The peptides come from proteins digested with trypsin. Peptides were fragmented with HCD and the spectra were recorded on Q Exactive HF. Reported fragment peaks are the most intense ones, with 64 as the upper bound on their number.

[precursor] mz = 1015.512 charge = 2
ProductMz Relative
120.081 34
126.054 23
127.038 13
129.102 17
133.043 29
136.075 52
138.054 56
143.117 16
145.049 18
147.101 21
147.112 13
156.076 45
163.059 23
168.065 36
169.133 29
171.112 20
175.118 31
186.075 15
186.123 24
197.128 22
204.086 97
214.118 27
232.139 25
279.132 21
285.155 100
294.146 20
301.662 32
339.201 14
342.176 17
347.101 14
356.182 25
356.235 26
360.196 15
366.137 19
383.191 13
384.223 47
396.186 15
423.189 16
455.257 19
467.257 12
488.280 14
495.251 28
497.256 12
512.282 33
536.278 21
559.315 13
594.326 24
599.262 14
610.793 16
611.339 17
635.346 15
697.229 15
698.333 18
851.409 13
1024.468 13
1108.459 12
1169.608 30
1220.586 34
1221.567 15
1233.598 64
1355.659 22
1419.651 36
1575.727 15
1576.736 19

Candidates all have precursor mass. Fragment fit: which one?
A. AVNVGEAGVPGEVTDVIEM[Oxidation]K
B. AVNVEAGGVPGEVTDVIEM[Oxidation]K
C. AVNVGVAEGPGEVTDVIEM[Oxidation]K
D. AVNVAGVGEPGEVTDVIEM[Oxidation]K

Final answer: D, AVNVAGVGEPGEVTDVIEM[Oxidation]K. Looking at matched b and y ions, we get 11 for A, 11 for B, 12 for C and 15 for D.

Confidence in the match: confident, 99%
Assignments: 147.112 y1; 294.146 y2; 423.189 y3; 536.278 y4; 635.346 y5; 851.409 y7; 1233.598 y11; 1419.651 y13; 1575.727 y15; 171.112 b2; 285.155 b3; 384.223 b4; 455.257 b5; 512.282 b6; 611.339 b7; 129.102 y1-H2O; 1355.659 y13-CH4SO; 495.251 b6-NH3; 594.326 b7-NH3; 143.117 a2; 214.118 int(GVG); 342.176 int(NVAG); 383.191 int(VGEP); 599.262 int(PGEVTD); 1576.736 y15 isotope